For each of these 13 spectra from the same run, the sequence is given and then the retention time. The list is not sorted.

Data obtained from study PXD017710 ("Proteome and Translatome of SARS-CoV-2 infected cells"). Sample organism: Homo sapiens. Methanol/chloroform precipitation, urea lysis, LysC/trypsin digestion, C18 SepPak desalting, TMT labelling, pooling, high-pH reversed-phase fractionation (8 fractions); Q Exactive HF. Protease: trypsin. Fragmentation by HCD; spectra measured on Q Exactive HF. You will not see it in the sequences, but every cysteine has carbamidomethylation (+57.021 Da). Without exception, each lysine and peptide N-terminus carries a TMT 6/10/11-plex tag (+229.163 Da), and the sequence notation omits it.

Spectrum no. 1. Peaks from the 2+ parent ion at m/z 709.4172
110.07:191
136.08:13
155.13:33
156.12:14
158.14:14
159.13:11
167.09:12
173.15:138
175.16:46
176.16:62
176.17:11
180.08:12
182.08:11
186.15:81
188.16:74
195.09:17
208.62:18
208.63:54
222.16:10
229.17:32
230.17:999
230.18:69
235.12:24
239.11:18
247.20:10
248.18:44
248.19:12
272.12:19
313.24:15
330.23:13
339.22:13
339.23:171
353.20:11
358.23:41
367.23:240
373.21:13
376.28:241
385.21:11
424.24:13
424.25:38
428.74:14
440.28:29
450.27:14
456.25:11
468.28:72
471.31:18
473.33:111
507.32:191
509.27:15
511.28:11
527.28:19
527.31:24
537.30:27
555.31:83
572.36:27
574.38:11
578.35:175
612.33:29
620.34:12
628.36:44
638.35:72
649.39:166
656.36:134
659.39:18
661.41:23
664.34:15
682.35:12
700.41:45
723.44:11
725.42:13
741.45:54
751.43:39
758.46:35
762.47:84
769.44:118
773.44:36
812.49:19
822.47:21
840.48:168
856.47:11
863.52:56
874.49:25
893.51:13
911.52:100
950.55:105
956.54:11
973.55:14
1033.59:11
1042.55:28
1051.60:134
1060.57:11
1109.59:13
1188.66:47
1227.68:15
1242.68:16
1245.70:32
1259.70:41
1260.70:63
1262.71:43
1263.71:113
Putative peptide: HTSTLAAMK (99%)
Marked peaks:
immonium H	110.07
cleaved tag	230.17
a1	339.23
b1	367.23
internal-STLA	373.21
y1	376.28
a2	440.28
b2-H2O	450.27
b2	468.28
y2	507.32
a3	527.31
b3-H2O	537.30
b3	555.31
y3	578.35
a4	628.36
b4-H2O	638.35
y4	649.39
b4	656.36
prec-H2O 2+	700.41
a5	741.45
b5-H2O	751.43
y5	762.47
b5	769.44
a6	812.49
b6-H2O	822.47
b6	840.48
y6	863.52
b7-H2O	893.51
b7	911.52
y7	950.55
y8-H2O	1033.59
b8	1042.55
y8	1051.60
RT: 30.3 min

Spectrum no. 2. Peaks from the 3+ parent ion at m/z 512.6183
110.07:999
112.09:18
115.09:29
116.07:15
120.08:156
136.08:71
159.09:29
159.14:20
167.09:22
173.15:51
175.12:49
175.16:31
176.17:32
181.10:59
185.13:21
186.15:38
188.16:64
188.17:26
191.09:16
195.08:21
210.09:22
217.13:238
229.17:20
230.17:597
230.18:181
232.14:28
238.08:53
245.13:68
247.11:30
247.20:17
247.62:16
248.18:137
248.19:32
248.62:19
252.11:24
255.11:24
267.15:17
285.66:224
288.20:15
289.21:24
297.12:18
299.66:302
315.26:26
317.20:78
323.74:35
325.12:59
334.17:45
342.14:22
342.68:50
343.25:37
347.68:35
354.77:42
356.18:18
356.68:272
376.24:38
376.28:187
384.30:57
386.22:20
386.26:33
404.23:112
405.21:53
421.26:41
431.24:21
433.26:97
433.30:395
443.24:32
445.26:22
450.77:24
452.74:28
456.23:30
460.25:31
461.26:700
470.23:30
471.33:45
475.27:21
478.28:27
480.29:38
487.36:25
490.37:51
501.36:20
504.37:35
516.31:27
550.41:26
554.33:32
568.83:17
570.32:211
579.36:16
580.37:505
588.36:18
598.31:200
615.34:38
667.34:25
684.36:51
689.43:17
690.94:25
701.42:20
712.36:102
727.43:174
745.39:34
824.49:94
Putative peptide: SSGHNPFFGK (99%)
Marked peaks:
immonium H	110.07
immonium F	120.08
internal-PF-CO	217.13
cleaved tag	230.17
internal-PF	245.13
internal-HN	252.11
a1	289.21
b4 2+	299.66
b1	317.20
b5-H2O 2+	347.68
b5 2+	356.68
a2	376.24
y1	376.28
b2-H2O	386.22
b2	404.23
b6 2+	405.21
a3	433.26
y2	433.30
b3-H2O	443.24
b3	461.26
b7-NH3 2+	470.23
a4	570.32
y3	580.37
b4	598.31
a5	684.36
b5	712.36
y4	727.43
y5	824.49
RT: 46.6 min

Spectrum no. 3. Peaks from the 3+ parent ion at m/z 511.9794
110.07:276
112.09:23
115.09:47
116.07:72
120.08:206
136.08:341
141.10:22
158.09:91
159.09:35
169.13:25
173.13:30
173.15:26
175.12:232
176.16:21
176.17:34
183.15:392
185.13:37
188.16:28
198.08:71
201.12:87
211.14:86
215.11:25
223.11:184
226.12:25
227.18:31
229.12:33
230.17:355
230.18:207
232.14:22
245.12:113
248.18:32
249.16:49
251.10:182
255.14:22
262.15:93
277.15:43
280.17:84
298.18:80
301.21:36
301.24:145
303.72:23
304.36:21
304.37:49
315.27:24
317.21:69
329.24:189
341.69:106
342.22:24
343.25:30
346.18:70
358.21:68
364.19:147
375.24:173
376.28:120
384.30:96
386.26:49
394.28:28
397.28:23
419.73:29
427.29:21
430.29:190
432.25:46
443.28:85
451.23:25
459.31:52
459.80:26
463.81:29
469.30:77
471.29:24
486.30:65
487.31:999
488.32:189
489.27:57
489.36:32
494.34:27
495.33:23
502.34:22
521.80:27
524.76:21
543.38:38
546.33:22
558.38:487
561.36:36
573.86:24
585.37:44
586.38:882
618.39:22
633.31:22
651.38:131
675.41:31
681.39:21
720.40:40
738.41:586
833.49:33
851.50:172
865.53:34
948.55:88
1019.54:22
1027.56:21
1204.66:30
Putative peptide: VTGVPLSYLLSR (99%)
Marked peaks:
immonium R-NH3	112.09
immonium Y	136.08
y1-NH3	158.09
internal-LS-CO	173.13
y1	175.12
internal-PL-CO	183.15
internal-LS	201.12
internal-PL	211.14
internal-SY-CO	223.11
internal-LL	227.18
cleaved tag	230.17
y2-NH3	245.12
internal-YL-CO	249.16
internal-SY	251.10
y2	262.15
internal-YL	277.15
internal-PLS-H2O	280.17
internal-PLS	298.18
a1	301.24
b1	329.24
internal-LSY-H2O	346.18
y3-NH3	358.21
internal-LSY	364.19
y3	375.24
b2	430.29
a3	459.31
b3-H2O	469.30
y4-NH3	471.29
b3	487.31
y4	488.32
a4	558.38
b4	586.38
y5	651.38
y6-H2O	720.40
y6	738.41
y7-H2O	833.49
y7	851.50
b7-H2O	865.53
y8	948.55
RT: 121.3 min

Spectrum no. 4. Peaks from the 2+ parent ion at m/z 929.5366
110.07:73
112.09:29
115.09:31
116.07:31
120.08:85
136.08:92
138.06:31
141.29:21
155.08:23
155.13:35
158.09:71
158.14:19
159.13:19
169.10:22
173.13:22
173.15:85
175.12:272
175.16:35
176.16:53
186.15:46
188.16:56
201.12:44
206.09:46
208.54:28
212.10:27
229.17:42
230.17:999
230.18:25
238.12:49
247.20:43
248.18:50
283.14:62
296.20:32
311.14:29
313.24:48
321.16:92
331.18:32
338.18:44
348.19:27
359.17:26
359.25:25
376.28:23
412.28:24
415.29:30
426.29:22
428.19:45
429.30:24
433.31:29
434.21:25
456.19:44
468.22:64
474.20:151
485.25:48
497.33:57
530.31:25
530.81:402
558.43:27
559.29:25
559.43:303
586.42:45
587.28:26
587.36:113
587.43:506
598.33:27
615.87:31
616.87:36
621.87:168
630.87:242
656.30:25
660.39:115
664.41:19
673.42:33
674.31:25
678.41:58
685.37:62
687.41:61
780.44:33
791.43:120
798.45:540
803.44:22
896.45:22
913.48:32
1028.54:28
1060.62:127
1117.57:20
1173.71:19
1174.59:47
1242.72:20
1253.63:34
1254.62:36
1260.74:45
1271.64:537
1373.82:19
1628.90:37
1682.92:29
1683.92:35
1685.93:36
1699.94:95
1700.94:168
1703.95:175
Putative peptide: KPGGFDISLFYR (99%)
Marked peaks:
immonium R-NH3	112.09
immonium F	120.08
immonium Y	136.08
internal-PG	155.08
y1-NH3	158.09
internal-IS-CO	173.13
y1	175.12
internal-IS	201.12
internal-PGG	212.10
cleaved tag	230.17
internal-FY-CO	283.14
internal-FY	311.14
y2-NH3	321.16
y2	338.18
internal-SLF	348.19
internal-PGGF	359.17
y3-NH3	468.22
internal-PGGFD	474.20
y3	485.25
b6 2+	530.81
y9 2+	559.29
a1	559.43
internal-PGGFDI	587.28
b7 2+	587.36
b1	587.43
y4	598.33
b8-H2O 2+	621.87
b8 2+	630.87
b9-H2O 2+	678.41
y5	685.37
b9 2+	687.41
y6-H2O	780.44
y6	798.45
y7-NH3	896.45
y7	913.48
b6	1060.62
y9	1117.57
b7	1173.71
y10	1174.59
b8-H2O	1242.72
y11-H2O	1253.63
y11-NH3	1254.62
b8	1260.74
y11	1271.64
b9	1373.82
RT: 102.1 min

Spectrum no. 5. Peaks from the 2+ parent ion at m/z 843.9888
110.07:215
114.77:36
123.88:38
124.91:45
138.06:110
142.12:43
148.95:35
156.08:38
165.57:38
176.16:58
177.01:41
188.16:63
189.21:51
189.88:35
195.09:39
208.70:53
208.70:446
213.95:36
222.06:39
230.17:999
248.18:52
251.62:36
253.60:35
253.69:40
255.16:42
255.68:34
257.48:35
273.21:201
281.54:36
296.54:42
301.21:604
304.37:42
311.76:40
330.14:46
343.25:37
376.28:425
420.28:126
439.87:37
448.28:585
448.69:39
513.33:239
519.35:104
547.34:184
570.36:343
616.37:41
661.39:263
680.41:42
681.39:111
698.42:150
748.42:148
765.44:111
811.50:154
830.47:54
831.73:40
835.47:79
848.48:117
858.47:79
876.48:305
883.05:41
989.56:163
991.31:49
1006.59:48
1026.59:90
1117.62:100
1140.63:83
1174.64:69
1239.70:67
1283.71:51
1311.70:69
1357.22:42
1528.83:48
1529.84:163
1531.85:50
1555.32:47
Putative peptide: AFVNSQIQGHK (99%)
Marked peaks:
immonium H	110.07
internal-GH	195.09
cleaved tag	230.17
a1	273.21
b1	301.21
internal-NSQ	330.14
y1	376.28
a2	420.28
b2	448.28
y2	513.33
a3	519.35
b3	547.34
y3	570.36
b4	661.39
y4-H2O	680.41
y4-NH3	681.39
y4	698.42
b5	748.42
y5	811.50
prec-NH3 2+	835.47
a6	848.48
b6-H2O	858.47
b6	876.48
b7	989.56
y7	1026.59
b8	1117.62
y8	1140.63
b9	1174.64
y9	1239.70
a10	1283.71
b10	1311.70
RT: 41.4 min

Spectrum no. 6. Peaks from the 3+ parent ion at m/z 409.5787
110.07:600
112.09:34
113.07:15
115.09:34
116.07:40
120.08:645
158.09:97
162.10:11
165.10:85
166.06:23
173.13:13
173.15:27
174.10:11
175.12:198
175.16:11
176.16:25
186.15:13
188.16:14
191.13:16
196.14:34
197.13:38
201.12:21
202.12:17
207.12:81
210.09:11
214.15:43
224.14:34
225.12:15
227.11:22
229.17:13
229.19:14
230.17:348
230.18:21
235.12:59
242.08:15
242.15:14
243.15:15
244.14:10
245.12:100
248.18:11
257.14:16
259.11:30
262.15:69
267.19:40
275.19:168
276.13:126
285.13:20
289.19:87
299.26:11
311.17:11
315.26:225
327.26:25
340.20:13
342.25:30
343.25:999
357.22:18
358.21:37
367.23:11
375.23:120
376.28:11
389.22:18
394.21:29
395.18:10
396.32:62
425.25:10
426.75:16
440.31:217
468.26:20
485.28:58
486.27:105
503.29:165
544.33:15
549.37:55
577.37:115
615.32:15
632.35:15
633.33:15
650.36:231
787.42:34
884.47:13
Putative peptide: LPHFQLSR (99%)
Marked peaks:
immonium H	110.07
immonium R-NH3	112.09
immonium F	120.08
y1-NH3	158.09
internal-LS-CO	173.13
y1	175.12
internal-LS	201.12
internal-PH-CO	207.12
internal-QL-CO	214.15
cleaved tag	230.17
internal-PH	235.12
internal-QL	242.15
y4-H2O 2+	243.15
y2-H2O	244.14
y2-NH3	245.12
internal-HF-CO	257.14
y2	262.15
internal-FQ	276.13
internal-HF	285.13
b3 2+	289.19
a1	315.26
b1	343.25
y3-H2O	357.22
y3-NH3	358.21
y3	375.23
internal-FQL	389.22
y6 2+	394.21
b5 2+	426.75
b2	440.31
y4-H2O	485.28
y4-NH3	486.27
y4	503.29
a3	549.37
b3	577.37
y5-H2O	632.35
y5-NH3	633.33
y5	650.36
y6	787.42
y7	884.47
RT: 60.8 min

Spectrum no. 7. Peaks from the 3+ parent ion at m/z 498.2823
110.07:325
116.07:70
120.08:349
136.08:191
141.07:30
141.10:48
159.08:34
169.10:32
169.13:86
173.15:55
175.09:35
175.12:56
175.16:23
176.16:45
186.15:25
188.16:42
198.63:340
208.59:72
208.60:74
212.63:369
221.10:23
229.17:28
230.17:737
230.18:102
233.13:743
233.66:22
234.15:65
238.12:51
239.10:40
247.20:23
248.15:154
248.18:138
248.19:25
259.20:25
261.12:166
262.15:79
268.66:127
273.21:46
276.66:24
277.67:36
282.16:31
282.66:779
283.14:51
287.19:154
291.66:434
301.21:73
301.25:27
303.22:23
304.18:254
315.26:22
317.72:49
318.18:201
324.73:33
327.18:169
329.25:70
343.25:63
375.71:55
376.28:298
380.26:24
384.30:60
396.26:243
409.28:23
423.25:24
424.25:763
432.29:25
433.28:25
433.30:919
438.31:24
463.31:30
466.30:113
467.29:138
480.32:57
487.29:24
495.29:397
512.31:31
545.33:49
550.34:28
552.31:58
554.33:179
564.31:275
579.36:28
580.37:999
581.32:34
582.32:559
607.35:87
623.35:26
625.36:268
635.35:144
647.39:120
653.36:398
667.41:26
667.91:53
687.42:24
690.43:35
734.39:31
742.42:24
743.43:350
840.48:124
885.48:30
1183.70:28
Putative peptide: GHASAPYFGK (99%)
Marked peaks:
immonium H	110.07
immonium F	120.08
immonium Y	136.08
internal-AS-H2O	141.07
internal-AP-CO	141.10
internal-AS	159.08
internal-AP	169.10
b2 2+	212.63
cleaved tag	230.17
internal-PY-CO	233.13
b3 2+	248.15
a1	259.20
internal-PY	261.12
b4-H2O 2+	282.66
b1	287.19
b4 2+	291.66
b5-H2O 2+	318.18
b5 2+	327.18
b6 2+	375.71
y1	376.28
a2	396.26
b2	424.25
y2	433.30
a3	467.29
b3	495.29
a4	554.33
b4-H2O	564.31
y3	580.37
b4	582.32
a5	625.36
b5-H2O	635.35
b5	653.36
y4	743.43
y5	840.48
RT: 37.3 min

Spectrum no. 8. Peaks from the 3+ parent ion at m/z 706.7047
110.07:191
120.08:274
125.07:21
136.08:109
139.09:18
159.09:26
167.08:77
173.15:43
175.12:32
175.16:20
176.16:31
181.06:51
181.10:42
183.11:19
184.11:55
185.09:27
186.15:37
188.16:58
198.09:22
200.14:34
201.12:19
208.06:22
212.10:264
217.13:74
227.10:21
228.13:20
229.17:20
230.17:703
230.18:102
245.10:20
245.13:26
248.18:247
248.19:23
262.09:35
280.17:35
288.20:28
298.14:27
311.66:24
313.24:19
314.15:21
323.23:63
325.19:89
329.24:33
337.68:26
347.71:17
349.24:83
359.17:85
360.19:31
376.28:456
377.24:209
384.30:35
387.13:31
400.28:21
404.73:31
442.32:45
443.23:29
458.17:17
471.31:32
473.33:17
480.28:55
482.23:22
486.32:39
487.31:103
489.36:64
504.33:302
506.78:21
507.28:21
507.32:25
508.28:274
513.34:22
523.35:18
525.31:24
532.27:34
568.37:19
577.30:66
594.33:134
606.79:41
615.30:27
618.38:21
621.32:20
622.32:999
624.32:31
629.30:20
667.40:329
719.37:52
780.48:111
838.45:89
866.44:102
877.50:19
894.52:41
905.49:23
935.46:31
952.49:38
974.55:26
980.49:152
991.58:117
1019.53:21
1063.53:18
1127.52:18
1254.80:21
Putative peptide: FMNPFNM(+15.99)PNLYQK (99%)
Marked peaks:
immonium F	120.08
immonium Y	136.08
internal-NP-CO	184.11
internal-NL-CO	200.14
internal-NP	212.10
internal-PF-CO	217.13
internal-NL	228.13
cleaved tag	230.17
internal-M(+15.99)P	245.10
internal-PF	245.13
internal-NM(+15.99)	262.09
internal-PNL	325.19
a1	349.24
internal-NPF	359.17
y1	376.28
b1	377.24
a2	480.28
y2-H2O	486.32
y2-NH3	487.31
y2	504.33
b2	508.28
a3	594.33
b3	622.32
y3	667.40
b4	719.37
y4	780.48
a5	838.45
b5	866.44
y5-NH3	877.50
y5	894.52
a6	952.49
y6-NH3	974.55
b6	980.49
y6	991.58
b7-CH4SO	1063.53
b7	1127.52
RT: 112.3 min

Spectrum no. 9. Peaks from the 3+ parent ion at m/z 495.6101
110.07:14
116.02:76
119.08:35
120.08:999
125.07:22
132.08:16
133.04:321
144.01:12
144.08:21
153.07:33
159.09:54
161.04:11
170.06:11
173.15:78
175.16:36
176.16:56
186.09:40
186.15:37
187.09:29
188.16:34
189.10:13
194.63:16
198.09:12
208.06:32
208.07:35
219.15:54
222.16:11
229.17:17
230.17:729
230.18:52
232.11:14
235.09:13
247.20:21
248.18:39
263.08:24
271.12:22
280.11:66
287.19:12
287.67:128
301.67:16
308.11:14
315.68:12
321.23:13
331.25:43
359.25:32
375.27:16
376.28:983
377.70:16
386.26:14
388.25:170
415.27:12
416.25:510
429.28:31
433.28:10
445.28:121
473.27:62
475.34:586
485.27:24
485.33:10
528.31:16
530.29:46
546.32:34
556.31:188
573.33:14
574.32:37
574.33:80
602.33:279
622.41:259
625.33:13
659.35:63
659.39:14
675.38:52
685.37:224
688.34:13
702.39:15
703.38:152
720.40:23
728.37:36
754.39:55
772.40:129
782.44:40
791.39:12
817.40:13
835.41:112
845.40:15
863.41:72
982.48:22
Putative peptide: WWTCFVK (99%)
Marked peaks:
immonium F	120.08
immonium C(cam)	133.04
immonium W	159.09
cleaved tag	230.17
internal-CF-CO	280.11
internal-CF	308.11
y1-NH3	359.25
y1	376.28
a1	388.25
b1	416.25
y2	475.34
a2	574.33
b2	602.33
y3	622.41
a3	675.38
b3-H2O	685.37
b3	703.38
y4	782.44
a4	835.41
b4-H2O	845.40
b4	863.41
RT: 120.9 min

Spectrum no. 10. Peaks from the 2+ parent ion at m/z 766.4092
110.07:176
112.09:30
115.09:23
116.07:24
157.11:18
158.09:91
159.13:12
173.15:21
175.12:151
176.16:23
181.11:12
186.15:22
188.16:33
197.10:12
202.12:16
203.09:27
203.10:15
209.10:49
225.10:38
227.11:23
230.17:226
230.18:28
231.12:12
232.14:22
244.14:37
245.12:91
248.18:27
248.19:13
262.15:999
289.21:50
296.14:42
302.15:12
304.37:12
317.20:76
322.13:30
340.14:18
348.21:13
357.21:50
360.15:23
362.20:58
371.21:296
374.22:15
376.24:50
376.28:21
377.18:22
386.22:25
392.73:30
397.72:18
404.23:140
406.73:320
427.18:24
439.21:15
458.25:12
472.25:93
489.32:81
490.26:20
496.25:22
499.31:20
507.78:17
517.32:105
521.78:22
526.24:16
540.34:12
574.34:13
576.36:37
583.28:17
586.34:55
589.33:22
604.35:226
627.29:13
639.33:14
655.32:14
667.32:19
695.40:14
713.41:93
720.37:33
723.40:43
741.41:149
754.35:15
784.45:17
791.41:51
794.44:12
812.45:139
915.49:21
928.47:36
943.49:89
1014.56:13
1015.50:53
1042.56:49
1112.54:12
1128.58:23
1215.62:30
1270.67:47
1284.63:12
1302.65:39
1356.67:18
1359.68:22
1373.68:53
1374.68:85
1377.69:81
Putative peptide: SSLSHAMVIDSR (99%)
Marked peaks:
immonium H	110.07
immonium R-NH3	112.09
y1-H2O	157.11
y1-NH3	158.09
y1	175.12
internal-HA-CO	181.11
internal-SH-CO	197.10
internal-AM	203.09
internal-HA	209.10
internal-SH	225.10
cleaved tag	230.17
internal-MV	231.12
y2-H2O	244.14
y2-NH3	245.12
y2	262.15
a1	289.21
internal-SHA	296.14
internal-AMV	302.15
b1	317.20
internal-HAM	340.14
y3-NH3	360.15
a2	376.24
y3	377.18
b2-H2O	386.22
b6-H2O 2+	397.72
b2	404.23
b6 2+	406.73
internal-SHAM	427.18
internal-HAMV	439.21
b7 2+	472.25
a3	489.32
y4	490.26
b3-H2O	499.31
b3	517.32
b8 2+	521.78
a4	576.36
b4-H2O	586.34
y5	589.33
b4	604.35
a5	713.41
y6	720.37
b5-H2O	723.40
b5	741.41
a6	784.45
y7	791.41
b6-H2O	794.44
b6	812.45
a7	915.49
y8	928.47
b7	943.49
a8	1014.56
y9	1015.50
b8	1042.56
y10	1128.58
y11	1215.62
b10	1270.67
RT: 38.6 min

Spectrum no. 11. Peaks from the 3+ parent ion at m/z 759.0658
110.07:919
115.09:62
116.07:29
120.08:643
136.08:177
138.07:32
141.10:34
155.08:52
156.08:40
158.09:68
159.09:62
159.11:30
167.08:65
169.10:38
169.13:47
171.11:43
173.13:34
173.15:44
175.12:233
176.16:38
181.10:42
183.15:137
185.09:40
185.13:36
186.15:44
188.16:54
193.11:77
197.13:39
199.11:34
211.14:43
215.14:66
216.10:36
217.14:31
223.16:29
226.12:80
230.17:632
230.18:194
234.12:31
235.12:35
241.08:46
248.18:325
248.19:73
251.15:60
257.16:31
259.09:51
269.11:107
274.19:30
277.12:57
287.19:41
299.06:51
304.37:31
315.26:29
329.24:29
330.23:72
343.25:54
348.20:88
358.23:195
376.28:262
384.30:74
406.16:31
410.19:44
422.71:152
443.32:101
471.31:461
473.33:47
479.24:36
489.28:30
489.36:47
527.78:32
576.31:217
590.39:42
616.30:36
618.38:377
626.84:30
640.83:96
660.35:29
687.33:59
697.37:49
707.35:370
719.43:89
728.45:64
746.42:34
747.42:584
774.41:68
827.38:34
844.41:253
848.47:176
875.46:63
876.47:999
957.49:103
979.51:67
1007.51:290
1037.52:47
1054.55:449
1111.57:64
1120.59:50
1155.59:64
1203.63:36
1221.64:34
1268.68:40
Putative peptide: GAIFEEMLTPLHMSQSVR (99%)
Marked peaks:
immonium H	110.07
immonium F	120.08
y1-NH3	158.09
internal-TP-CO	171.11
y1	175.12
internal-TP-H2O	181.10
internal-PL-CO	183.15
internal-AI	185.13
internal-LT-H2O	197.13
internal-TP	199.11
internal-PL	211.14
internal-LT	215.14
internal-SQ	216.10
internal-LH-CO	223.16
cleaved tag	230.17
internal-EE-H2O	241.08
internal-LH	251.15
y2-NH3	257.16
internal-EE	259.09
internal-HM	269.11
y2	274.19
internal-FE	277.12
b1	287.19
a2	330.23
internal-PLH	348.20
b2	358.23
internal-FEE	406.16
y7 2+	422.71
a3	443.32
b3	471.31
internal-PLHM	479.24
y4	489.28
y9 2+	527.78
y5	576.31
a4	590.39
b4	618.38
y6	707.35
a5	719.43
b5	747.42
y7-NH3	827.38
y7	844.41
a6	848.47
b6	876.47
y8	957.49
a7	979.51
b7	1007.51
y9-NH3	1037.52
y9	1054.55
b8	1120.59
y10	1155.59
b9-H2O	1203.63
b9	1221.64
y11	1268.68
RT: 125.0 min

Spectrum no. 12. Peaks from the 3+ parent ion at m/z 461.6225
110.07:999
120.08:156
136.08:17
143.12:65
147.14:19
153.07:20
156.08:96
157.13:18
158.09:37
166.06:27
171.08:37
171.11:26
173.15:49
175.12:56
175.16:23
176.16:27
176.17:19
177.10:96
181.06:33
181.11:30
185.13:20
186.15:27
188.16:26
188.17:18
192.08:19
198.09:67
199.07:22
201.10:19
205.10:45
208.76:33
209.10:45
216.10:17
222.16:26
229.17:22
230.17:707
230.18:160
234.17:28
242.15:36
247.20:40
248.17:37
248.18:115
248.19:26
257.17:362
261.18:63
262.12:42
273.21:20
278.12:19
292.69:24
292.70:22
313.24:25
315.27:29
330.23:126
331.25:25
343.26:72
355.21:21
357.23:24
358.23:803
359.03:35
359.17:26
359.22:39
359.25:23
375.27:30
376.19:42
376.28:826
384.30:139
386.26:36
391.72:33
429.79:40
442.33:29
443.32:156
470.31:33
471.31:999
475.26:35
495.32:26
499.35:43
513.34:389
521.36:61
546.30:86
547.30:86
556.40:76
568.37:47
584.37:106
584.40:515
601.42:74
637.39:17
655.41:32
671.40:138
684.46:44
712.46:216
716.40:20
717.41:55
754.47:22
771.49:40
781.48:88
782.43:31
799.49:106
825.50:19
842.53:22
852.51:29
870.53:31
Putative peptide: QLLQSAHK (99%)
Marked peaks:
immonium H	110.07
internal-AH-CO	181.11
internal-QS-H2O	198.09
internal-AH	209.10
internal-QS	216.10
cleaved tag	230.17
internal-LQ	242.15
y2 2+	257.17
y3 2+	292.69
a1	330.23
b1	358.23
y1-NH3	359.25
y1	376.28
y5-NH3 2+	391.72
a2	443.32
b2	471.31
y2-H2O	495.32
y2	513.34
a3	556.40
y3	584.37
b3	584.40
y4	671.40
a4	684.46
b4	712.46
a5	771.49
b5-H2O	781.48
y5-NH3	782.43
b5	799.49
a6	842.53
b6-H2O	852.51
b6	870.53
RT: 34.1 min

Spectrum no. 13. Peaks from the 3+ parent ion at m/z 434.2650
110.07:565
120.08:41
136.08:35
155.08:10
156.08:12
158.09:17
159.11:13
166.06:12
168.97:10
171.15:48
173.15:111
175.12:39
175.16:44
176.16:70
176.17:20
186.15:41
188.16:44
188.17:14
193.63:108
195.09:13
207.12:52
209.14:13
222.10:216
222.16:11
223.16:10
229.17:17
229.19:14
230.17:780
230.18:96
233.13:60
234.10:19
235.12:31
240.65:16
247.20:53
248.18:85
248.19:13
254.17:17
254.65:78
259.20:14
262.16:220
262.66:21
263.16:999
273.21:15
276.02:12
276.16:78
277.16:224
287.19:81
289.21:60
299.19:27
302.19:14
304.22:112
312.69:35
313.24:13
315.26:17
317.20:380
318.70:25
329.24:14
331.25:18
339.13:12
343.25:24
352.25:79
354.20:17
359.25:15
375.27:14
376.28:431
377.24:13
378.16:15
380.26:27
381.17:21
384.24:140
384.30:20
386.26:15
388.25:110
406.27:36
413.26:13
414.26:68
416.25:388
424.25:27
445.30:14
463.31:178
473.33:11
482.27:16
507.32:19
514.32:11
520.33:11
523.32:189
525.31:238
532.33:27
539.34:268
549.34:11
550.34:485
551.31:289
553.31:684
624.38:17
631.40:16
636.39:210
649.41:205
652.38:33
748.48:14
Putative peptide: WHVVSSK (99%)
Marked peaks:
immonium H	110.07
y2-H2O 2+	223.16
cleaved tag	230.17
b2 2+	277.16
y1-NH3	359.25
y1	376.28
a1	388.25
b1	416.25
y2-H2O	445.30
y2	463.31
a2	525.31
y3-H2O	532.33
y3	550.34
b2	553.31
a3	624.38
y4-H2O	631.40
y4	649.41
b3	652.38
y5	748.48
RT: 38.8 min